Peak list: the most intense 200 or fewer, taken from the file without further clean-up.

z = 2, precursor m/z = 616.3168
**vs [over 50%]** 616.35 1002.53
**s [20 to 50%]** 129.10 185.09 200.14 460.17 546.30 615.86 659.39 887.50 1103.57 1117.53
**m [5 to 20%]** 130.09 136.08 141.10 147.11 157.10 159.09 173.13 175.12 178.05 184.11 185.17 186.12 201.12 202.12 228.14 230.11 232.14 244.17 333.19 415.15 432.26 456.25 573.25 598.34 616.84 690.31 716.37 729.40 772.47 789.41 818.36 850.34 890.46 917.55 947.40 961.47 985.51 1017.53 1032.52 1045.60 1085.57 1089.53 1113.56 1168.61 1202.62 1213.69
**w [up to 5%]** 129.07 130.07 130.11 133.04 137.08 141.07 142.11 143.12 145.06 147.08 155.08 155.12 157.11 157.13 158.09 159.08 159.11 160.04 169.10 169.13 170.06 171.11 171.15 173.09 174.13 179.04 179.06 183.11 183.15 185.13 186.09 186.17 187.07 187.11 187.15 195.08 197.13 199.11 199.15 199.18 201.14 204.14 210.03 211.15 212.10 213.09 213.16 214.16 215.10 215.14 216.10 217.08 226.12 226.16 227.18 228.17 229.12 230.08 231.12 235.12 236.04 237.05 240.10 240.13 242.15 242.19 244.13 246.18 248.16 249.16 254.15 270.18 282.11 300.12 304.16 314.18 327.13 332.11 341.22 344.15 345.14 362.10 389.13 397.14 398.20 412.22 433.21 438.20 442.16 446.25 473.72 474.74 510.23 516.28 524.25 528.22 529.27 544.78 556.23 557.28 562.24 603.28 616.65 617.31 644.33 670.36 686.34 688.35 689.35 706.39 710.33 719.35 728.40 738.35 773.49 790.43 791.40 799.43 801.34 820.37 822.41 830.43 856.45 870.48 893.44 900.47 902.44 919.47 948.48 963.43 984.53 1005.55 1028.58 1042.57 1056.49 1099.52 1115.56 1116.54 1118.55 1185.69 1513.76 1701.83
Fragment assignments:
129.07,b1
158.09,y1-NH3
175.12,y1
202.12,a2
212.10,b2-H2O
230.11,b2
231.12,b2 M+1
232.14,y2
327.13,b3-H2O
332.11,int. TDD
333.19,y3
345.14,b3
432.26,y4
442.16,b4-H2O
456.25,int. DLIN
460.17,b4
529.27,y5-NH3
546.30,y5
573.25,b5
659.39,y6
686.34,b6
772.47,y7
870.48,y8-NH3
887.50,y8
1002.53,y9
1085.57,y10-H2O
1103.57,y10
Plausible peptides:
  (cam)-ATDDLINVTGR, fairly confident
Matched intensity: 31%
Bonds covered: 10 of 10
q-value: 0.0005
Observed mass: 1230.619 Da
Residues the ladder does not order: none

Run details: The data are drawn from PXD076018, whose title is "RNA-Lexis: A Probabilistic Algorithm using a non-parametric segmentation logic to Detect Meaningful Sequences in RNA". Material from Homo sapiens was analysed. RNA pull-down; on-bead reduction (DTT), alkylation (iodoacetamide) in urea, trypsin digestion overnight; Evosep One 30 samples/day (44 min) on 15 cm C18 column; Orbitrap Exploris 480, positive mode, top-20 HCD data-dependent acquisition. Digestion: trypsin. Spectra were acquired on Orbitrap Exploris 480. The software merged each recognised isotope cluster into one peak at charge 1.